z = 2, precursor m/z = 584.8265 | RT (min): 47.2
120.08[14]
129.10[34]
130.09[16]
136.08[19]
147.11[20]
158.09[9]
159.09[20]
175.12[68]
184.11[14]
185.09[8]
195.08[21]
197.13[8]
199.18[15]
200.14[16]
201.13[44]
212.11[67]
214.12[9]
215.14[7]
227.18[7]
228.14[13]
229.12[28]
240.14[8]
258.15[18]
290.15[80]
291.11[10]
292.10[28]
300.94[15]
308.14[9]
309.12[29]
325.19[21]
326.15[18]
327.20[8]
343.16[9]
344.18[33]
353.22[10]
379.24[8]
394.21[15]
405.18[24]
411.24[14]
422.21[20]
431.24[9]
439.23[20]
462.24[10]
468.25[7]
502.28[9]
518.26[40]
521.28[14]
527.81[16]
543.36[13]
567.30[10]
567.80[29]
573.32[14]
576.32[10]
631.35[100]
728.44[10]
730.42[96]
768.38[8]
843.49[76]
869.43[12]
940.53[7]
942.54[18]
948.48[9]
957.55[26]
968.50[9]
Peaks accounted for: 175.12 = y1, 290.15 = y2, 405.18 = y3, 518.26 = y4, 631.35 = y5, 730.42 = y6, 843.49 = y7, 957.55 = y8, 527.81 = y9++, 212.11 = b2, 326.15 = b3, 439.23 = b4, 158.09 = y1-NH3, 940.53 = y8-NH3, 195.08 = b2-NH3, 308.14 = b3-H2O, 309.12 = b3-NH3, 422.21 = b4-NH3, 521.28 = b5-NH3, 184.11 = a2, 576.32 = precursor-NH3++, 199.18 = int(LI-CO), 200.14 = int(NL-CO), 201.13 = int(ID-CO), 227.18 = int(LI), 228.14 = int(NL), 229.12 = int(ID), 325.19 = int(PNL), 327.20 = int(NLV)
First choice: NPNLVLIDDR 0.99
Formula: C50H85N15O17; Matched intensity: 65%; Neutral mass: 1167.638 Da

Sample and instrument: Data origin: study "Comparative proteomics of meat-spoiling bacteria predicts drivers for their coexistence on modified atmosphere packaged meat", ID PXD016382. Sample details: material: bacterial cells; medium: meat simulation medium; time: exponential growth phase. For digestion, trypsin was used. MS/MS on Q Exactive HF-X, fragmentation by HCD.